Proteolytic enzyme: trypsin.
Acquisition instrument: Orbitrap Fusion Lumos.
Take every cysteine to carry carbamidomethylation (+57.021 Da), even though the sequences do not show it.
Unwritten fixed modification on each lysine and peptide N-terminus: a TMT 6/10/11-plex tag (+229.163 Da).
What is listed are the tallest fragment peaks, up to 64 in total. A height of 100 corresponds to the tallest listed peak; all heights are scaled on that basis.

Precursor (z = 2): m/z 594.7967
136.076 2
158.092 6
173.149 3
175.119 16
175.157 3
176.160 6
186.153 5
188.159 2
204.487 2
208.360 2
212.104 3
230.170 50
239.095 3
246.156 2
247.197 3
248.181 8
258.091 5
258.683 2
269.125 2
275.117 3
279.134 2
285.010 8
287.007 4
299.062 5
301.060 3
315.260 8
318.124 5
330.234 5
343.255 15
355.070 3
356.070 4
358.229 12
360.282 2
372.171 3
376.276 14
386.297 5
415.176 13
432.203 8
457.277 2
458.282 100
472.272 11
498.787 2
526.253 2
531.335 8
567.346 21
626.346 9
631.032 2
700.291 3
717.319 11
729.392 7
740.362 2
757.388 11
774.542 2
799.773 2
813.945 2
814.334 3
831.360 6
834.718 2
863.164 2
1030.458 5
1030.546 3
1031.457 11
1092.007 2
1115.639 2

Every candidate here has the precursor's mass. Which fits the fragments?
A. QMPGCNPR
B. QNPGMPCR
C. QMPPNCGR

The answer is B, QNPGMPCR. b and y ion matches: 3 for A, 8 for B and 3 for C.

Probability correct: 99%
Fragment annotation: 158.092 -> y1-NH3+, 175.119 -> y1+, 230.170 -> whole tag, 269.125 -> internal-NPG, 318.124 -> y2-NH3+, 330.234 -> a1+, 358.229 -> b1+, 415.176 -> y3-NH3+, 432.203 -> y3+, 472.272 -> b2+, 626.346 -> b4+, 700.291 -> y6-NH3+, 717.319 -> y6+, 729.392 -> a5+, 740.362 -> b5-NH3+, 757.388 -> b5+, 814.334 -> y7-NH3+, 831.360 -> y7+